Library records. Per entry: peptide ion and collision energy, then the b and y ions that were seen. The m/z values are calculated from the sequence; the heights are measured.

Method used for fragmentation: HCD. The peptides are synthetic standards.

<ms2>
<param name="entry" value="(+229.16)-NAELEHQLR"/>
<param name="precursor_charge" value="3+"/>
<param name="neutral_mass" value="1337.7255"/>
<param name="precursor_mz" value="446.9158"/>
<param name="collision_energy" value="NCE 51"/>
<mz>175.119 277.164 288.203 344.213 415.250 416.262 544.293 553.320 657.377 682.363</mz>
<relInt>380 20 110 999 599 220 450 80 30 20</relInt>
<ion>"y1" "y4^2+" "y2" "b1" "b2" "y3" "b3" "y4" "b4" "y5"</ion>
</ms2>

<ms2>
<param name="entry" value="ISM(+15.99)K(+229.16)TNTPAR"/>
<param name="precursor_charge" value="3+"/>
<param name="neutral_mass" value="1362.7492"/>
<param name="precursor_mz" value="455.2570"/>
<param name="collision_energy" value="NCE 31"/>
<mz>172.108 175.119 201.123 246.156 343.209 353.212 444.257 508.806 558.299 582.324 625.840 659.347</mz>
<relInt>42 457 234 32 765 74 595 659 542 436 999 521</relInt>
<ion>"y3^2+" "y1" "b2" "y2" "y3" "b4^2+" "y4" "y7^2+" "y5" "y8^2+" "y9^2+" "y6"</ion>
</ms2>

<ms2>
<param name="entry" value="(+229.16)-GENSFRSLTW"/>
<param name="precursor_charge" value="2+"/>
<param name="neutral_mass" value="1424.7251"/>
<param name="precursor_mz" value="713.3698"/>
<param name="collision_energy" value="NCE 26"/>
<mz>205.097 287.192 306.145 416.234 460.743 504.259 530.277 560.801 611.325 617.309 764.378 809.430 896.462 1010.505 1120.595 1139.548</mz>
<relInt>243 108 486 324 486 189 135 216 999 243 216 135 162 324 81 108</relInt>
<ion>"y1" "b1" "y2" "b2" "b6^2+" "b7^2+" "b3" "b8^2+" "b9^2+" "b4" "b5" "y6" "y7" "y8" "b8" "y9"</ion>
</ms2>

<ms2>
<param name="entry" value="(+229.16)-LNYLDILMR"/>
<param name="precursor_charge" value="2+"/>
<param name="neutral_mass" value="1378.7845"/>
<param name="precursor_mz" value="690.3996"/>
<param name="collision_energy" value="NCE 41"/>
<mz>175.119 306.159 343.254 419.243 457.297 532.328 620.361 647.354 733.445 760.439 848.472 923.502 961.556 1037.545 1074.640</mz>
<relInt>539 90 200 80 220 659 250 70 90 50 999 60 190 140 50</relInt>
<ion>"y1" "y2" "b1" "y3" "b2" "y4" "b3" "y5" "b4" "y6" "b5" "y7" "b6" "y8" "b7"</ion>
</ms2>

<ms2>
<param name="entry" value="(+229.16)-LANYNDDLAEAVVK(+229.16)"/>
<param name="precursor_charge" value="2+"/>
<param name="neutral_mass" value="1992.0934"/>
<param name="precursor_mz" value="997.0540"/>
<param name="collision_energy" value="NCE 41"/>
<mz>343.254 376.276 414.291 475.344 528.334 574.413 645.450 691.398 774.492 805.441 845.529 920.468 958.613 1035.495 1073.640 1148.578 1219.616 1302.710 1348.658 1419.695</mz>
<relInt>999 919 639 509 689 190 200 180 90 100 80 170 50 539 30 110 80 10 80 40</relInt>
<ion>"b1" "y1" "b2" "y2" "b3" "y3" "y4" "b4" "y5" "b5" "y6" "b6" "y7" "b7" "y8" "b8" "b9" "y10" "b10" "b11"</ion>
</ms2>

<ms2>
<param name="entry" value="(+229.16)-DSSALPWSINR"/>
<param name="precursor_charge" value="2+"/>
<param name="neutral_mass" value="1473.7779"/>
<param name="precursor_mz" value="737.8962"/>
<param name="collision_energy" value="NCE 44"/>
<mz>175.119 289.162 345.197 402.246 432.229 489.278 519.261 590.298 703.382 772.410 800.435 885.494 956.531 986.514 1043.563 1130.595</mz>
<relInt>799 150 649 70 220 100 619 999 529 110 20 20 10 10 20 90</relInt>
<ion>"y1" "y2" "b1" "y3" "b2" "y4" "b3" "b4" "b5" "y6" "b6" "y7" "y8" "b7" "y9" "y10"</ion>
</ms2>

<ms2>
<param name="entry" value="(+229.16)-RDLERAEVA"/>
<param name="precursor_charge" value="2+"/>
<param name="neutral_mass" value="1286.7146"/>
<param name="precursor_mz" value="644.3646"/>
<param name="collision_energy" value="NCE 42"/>
<mz>189.123 386.271 450.267 485.785 501.298 545.304 550.307 599.841 743.425 787.431 902.458</mz>
<relInt>192 452 287 137 342 397 999 150 233 588 287</relInt>
<ion>"y2" "b1" "b5^2+" "b6^2+" "b2" "y5" "b7^2+" "b8^2+" "b4" "y7" "y8"</ion>
</ms2>

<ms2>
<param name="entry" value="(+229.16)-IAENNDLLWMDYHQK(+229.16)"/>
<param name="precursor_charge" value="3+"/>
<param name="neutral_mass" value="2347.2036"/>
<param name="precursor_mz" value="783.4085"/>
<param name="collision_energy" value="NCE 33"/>
<mz>321.200 343.254 376.276 402.732 414.291 504.334 543.334 618.805 641.393 657.377 771.420 804.457 886.447 919.484 999.531 1050.524 1112.615 1236.603</mz>
<relInt>370 270 999 100 290 999 250 120 549 190 110 360 949 310 529 200 490 100</relInt>
<ion>"y3^2+" "b1" "y1" "y4^2+" "b2" "y2" "b3" "y7^2+" "y3" "b4" "b5" "y4" "b6" "y5" "b7" "y6" "b8" "y7"</ion>
</ms2>

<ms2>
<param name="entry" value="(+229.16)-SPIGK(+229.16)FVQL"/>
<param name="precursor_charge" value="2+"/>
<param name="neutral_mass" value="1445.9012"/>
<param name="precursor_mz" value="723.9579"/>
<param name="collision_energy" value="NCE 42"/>
<mz>132.102 260.160 317.202 414.255 471.313 527.339 544.847 584.361 594.381 658.411 863.555 920.577 941.618 1033.661 1088.687 1130.714</mz>
<relInt>10 40 999 30 300 190 370 120 210 110 50 180 30 60 20 220</relInt>
<ion>"y1" "y2" "b1" "b2" "b5^2+" "b3" "b6^2+" "b4" "b7^2+" "b8^2+" "y5" "y6" "b5" "y7" "b6" "y8"</ion>
</ms2>

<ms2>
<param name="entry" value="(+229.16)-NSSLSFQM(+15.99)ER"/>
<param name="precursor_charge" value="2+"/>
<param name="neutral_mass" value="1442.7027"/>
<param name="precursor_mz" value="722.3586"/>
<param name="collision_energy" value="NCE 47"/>
<mz>175.119 304.162 344.213 431.245 518.277 631.361 718.393 865.462 993.520 1140.556</mz>
<relInt>999 260 440 320 689 400 519 70 50 20</relInt>
<ion>"y1" "y2" "b1" "b2" "b3" "b4" "b5" "b6" "b7" "b8"</ion>
</ms2>

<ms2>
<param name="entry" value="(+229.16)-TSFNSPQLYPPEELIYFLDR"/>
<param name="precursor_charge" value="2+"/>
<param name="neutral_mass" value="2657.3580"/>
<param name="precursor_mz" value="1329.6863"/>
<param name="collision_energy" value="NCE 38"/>
<mz>175.119 290.146 331.218 403.230 418.250 550.298 565.318 679.361 696.364 713.362 766.393 826.446 863.446 939.530 990.509 991.505 1068.572 1104.589 1197.615 1267.652 1294.668 1391.721 1554.784 1667.868 1892.979</mz>
<relInt>519 60 300 80 370 120 330 999 60 160 699 90 40 210 80 589 150 460 40 400 160 969 180 60 80</relInt>
<ion>"y1" "y2" "b1" "y3" "b2" "y4" "b3" "b4" "y11^2+" "y5" "b5" "y6" "b6" "y7" "y16^2+" "b7" "y8" "b8" "y9" "b9" "y10" "y11" "y12" "y13" "y15"</ion>
</ms2>

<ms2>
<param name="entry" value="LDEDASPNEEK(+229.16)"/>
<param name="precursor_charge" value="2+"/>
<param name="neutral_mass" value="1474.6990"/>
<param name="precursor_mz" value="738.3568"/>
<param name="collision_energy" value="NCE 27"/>
<mz>229.118 358.161 376.276 423.232 466.748 473.188 505.318 544.225 624.301 631.257 634.361 748.404 845.457 932.489 971.395 1003.526 1118.553</mz>
<relInt>80 50 110 180 90 80 110 90 30 140 50 50 999 290 10 60 30</relInt>
<ion>"b2" "b3" "y1" "y5^2+" "y6^2+" "b4" "y2" "b5" "y9^2+" "b6" "y3" "y4" "y5" "y6" "b9" "y7" "y8"</ion>
</ms2>

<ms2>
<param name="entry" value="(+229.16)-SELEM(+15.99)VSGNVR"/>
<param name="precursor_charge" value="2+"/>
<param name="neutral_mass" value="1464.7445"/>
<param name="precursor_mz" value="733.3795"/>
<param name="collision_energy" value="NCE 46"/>
<mz>175.119 274.187 317.202 388.230 445.252 446.245 532.284 559.329 631.352 688.371 835.407</mz>
<relInt>679 120 330 60 270 999 120 559 150 879 50</relInt>
<ion>"y1" "y2" "b1" "y3" "y4" "b2" "y5" "b3" "y6" "b4" "b5"</ion>
</ms2>